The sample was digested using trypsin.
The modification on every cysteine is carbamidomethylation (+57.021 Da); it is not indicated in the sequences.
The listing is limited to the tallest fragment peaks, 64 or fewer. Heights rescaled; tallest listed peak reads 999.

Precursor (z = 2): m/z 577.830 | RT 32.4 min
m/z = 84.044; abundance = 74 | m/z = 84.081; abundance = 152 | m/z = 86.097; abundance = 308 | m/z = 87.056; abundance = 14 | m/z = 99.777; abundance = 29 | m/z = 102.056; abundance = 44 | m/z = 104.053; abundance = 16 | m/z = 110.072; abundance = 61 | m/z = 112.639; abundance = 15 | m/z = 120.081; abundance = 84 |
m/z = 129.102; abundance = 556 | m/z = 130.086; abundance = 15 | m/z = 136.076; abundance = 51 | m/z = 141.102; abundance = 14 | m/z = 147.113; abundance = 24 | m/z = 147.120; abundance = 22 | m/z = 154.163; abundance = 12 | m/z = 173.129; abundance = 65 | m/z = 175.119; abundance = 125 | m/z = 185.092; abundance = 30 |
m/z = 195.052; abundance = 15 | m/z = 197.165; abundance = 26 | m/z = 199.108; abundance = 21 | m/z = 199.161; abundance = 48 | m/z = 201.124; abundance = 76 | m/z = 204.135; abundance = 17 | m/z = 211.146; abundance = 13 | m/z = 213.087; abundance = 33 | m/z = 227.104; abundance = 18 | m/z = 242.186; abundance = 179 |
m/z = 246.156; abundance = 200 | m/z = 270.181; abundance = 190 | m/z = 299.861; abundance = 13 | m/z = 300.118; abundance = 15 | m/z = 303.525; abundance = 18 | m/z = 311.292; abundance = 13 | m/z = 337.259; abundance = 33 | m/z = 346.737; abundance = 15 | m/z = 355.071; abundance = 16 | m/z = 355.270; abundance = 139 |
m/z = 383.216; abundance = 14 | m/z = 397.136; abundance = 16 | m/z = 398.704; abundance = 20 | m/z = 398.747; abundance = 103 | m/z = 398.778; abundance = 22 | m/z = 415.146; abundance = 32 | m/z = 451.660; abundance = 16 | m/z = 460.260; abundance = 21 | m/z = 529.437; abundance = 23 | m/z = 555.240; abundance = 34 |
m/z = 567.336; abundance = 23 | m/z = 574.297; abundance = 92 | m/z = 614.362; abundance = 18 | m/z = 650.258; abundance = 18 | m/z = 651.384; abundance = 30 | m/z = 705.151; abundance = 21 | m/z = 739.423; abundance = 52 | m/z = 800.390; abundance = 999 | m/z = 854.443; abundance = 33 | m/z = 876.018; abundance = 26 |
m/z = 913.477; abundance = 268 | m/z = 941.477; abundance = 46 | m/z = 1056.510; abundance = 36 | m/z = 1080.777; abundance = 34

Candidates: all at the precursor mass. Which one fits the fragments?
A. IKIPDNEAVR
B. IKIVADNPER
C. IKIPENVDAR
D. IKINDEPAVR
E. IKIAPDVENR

C, which is IKIPENVDAR. Matched b and y ions: 5 for A, 5 for B, 7 for C, 5 for D and 5 for E.

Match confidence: 99%
Ion assignments: 84.044 (immonium E-H2O), 84.081 (immonium K-NH3), 86.097 (immonium L/I), 87.056 (immonium N), 102.056 (immonium E), 175.119 (y1), 199.108 (internal PE-CO), 211.146 (internal IP), 227.104 (internal PE), 242.186 (b2), 246.156 (y2), 337.259 (b3-H2O), 355.270 (b3), 555.240 (internal PENVD), 574.297 (y5), 800.390 (y7), 913.477 (y8)